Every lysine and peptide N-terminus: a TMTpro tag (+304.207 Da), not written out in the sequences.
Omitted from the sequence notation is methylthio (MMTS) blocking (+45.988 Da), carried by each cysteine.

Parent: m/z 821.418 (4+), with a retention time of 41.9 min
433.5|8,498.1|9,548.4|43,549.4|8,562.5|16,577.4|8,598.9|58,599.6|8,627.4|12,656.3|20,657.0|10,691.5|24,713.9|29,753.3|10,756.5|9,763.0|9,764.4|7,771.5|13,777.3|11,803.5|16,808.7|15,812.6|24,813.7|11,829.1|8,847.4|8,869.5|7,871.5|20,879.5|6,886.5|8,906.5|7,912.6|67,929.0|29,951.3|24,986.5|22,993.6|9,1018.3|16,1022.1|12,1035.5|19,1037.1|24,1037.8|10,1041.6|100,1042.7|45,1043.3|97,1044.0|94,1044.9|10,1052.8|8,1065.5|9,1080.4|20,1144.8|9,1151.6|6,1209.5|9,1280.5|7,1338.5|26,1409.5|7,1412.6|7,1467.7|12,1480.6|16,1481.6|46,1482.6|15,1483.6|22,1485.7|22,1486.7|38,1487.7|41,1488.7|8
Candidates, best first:
  KEEEEEEDDDDDSKEPK: 99%
Monoisotopic mass: 3281.6417 Da
Intensity explained: 36%
Cleavages seen: 13 of 16
From protein: Chromodomain-helicase-DNA-binding protein 4 (CHD4, Q14839)
Protein positions: 133-149
Taxon: Homo sapiens
Measured neutral mass: 3281.643 Da
Marked peaks: 1044.0 b12^2+; 912.6 b15^3+; 598.9 y5^2+; 548.4 y2; 929.0 b10^2+; 713.9 y7^2+; 951.3 y11^2+; 986.5 b11^2+; 871.5 b9^2+; 1080.4 y13^2+; 771.5 y8^2+; 627.4 b5^2+; 1144.8 y14^2+; 756.5 b7^2+; 1209.5 y15^2+; 829.1 y9^2+; 549.4 y2 M+1; 886.5 y10^2+; 869.5 b14^3+

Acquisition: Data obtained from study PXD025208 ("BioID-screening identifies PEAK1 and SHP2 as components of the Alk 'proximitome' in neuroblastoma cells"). Derived from Homo sapiens. Sample details: strain: neuroblastoma cell line expressing inducible ALK-BirA*; material: cells; extract: streptavidin pull-down of biotinylated proteins. The enzyme used for digestion was trypsin. Which instrument and fragmentation? Orbitrap Fusion Lumos and CID. Fragment m/z values are accurate only to about 0.5.